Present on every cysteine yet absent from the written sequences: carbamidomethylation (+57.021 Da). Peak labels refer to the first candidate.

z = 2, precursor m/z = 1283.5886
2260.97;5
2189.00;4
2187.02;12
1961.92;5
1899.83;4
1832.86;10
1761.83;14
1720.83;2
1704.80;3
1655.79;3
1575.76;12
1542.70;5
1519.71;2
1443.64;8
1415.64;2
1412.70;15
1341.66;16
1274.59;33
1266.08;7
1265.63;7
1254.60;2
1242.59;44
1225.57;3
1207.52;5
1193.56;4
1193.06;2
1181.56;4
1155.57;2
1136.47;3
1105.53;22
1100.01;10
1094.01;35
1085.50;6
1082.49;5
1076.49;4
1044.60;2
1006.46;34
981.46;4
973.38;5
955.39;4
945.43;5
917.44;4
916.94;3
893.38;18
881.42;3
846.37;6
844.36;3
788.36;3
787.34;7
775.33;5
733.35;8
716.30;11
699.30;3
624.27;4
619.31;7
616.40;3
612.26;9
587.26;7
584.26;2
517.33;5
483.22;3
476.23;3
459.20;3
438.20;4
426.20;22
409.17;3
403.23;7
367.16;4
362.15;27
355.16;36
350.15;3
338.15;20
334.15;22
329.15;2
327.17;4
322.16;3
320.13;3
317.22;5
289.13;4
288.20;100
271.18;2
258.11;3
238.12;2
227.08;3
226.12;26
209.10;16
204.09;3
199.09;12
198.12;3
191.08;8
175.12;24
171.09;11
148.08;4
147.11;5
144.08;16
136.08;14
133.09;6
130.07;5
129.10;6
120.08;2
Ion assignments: 120.08 (Imm-F); 129.10 (y1-H2O); 136.08 (Imm-Y); 147.11 (y1); 209.10 (b2); 317.22 (y3); 320.13 (b3-H2O); 338.15 (b3); 517.33 (y5); 616.40 (y6); 1105.53 (y21-H2O 2+); 1274.59 (precursor-NH3 2+); 1519.71 (y15)
Putative peptide: AHEPTYFTVDCAEAGQGDVSIGIK via the M+1 peak - long shot, 20%; alternatively AHEPTYFTVDCAEAGQ[Deamidated]GDVSIGIK - long shot, 10%; alternatively other - likely, 70%
A deamidated peptide is hard to tell from a heavier isotope of the unmodified one.
Observed mass: 2565.163 Da (M+1 peak)

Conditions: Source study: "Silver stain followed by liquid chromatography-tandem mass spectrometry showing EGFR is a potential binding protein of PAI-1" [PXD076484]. Sampled organism(s): Homo sapiens. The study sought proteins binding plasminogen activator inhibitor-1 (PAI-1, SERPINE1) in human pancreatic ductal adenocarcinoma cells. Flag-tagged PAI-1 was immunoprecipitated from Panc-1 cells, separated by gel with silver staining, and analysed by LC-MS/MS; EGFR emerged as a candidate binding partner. Experimental condition: strain: Panc-1; material: pancreatic ductal adenocarcinoma cells; treatment: pull-down with bait Flag-PAI-1; extract: anti-Flag immunoprecipitate. Proteolytic enzyme: trypsin. Peptides were fragmented with HCD and the spectra were recorded on Q Exactive Plus.